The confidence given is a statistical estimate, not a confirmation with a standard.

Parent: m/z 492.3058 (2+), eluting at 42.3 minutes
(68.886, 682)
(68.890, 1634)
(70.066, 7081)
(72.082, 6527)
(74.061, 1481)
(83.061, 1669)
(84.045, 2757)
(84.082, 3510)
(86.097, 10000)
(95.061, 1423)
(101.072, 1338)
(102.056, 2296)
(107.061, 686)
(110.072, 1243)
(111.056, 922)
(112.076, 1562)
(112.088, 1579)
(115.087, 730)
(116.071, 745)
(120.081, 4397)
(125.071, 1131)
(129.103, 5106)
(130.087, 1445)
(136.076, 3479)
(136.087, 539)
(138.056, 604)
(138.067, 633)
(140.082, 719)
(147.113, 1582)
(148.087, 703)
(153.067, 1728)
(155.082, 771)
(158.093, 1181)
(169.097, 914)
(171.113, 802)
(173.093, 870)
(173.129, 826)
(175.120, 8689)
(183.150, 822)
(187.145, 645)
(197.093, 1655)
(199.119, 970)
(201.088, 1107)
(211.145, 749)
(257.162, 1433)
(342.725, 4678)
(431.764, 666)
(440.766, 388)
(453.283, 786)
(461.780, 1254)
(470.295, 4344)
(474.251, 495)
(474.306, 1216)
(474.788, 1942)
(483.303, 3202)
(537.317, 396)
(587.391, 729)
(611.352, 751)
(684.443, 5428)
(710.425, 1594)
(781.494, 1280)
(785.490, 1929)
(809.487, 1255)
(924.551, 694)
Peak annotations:
mz,ion
175.12,y1
474.31,y4
587.39,y5
684.44,y6
342.73,y6^2
785.49,y7
199.12,b1
611.35,b5
710.43,b6
809.49,b7
158.09,y1-NH3
257.16,y2-NH3
781.49,a7
483.30,p-H2O^2
183.15,int(PI-CO)
211.15,int(PI)
70.07,immonium P
72.08,immonium V
74.06,immonium T
86.10,immonium L/I
112.09,immonium R-NH3
Peptide candidates:
* [+42.0106]-RTPITVVR [fairly high, 85%]
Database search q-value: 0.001 | Protein's organism: Mus musculus | Stretches of unproven order: none

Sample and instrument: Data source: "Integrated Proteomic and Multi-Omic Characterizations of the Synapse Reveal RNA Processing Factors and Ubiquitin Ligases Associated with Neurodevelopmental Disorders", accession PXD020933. The study's record names Homo sapiens and Mus musculus. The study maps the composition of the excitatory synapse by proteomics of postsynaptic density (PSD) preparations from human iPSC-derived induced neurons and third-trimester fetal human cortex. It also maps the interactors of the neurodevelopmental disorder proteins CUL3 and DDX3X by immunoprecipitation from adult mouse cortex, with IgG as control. Recorded for this sample: material: cortex; genotype: wild type; treatment: immunoprecipitation with anti-CUL3; time: adult; extract: immunoprecipitate. Cleavage enzyme: trypsin. Note that the data were acquired on Q Exactive with HCD fragmentation.